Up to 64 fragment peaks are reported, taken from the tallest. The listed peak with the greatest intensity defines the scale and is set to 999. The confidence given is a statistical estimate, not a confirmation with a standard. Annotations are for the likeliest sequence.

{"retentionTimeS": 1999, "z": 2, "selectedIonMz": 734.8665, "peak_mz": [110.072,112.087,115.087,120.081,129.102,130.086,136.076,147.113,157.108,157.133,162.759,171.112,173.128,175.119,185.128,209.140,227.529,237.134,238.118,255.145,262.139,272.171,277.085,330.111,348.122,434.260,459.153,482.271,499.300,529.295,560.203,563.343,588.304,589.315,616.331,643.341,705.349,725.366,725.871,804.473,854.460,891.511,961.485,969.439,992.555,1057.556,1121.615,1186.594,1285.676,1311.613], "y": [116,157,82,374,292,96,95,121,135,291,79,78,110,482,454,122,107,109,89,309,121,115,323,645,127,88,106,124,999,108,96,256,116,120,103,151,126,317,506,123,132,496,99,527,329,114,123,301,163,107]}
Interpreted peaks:
y1: 147.113
y5: 563.343
y8: 804.473
y9: 891.511
y10: 992.555
y11: 1121.615
b3: 348.122
y1-H2O: 129.102
y1-NH3: 130.086
b3-H2O: 330.111
b4-H2O: 459.153
b5-H2O: 560.203
prec-H2O 2+: 725.871
Top candidate: EAM[Oxidation]ETSAAVTTLTK, strong
Modified residues: oxidation on M3; Chemical formula: C60H105N15O25S; Monoisotopic mass: 1467.7127 Da; Matched intensity: 31%; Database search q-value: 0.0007; Source protein: DUF4139 domain-containing protein (MXAN_0657, Q1DEJ8); Protein positions: 343-356; Protein's organism: Myxococcus xanthus; Precursor neutral mass: 1467.718 Da

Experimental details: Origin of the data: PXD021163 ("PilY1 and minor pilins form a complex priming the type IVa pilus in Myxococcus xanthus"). Species of origin: Myxococcus xanthus DK 1622. The sample: strain: DK1622 derivative. The sample was digested using trypsin. The instrument was Q Exactive.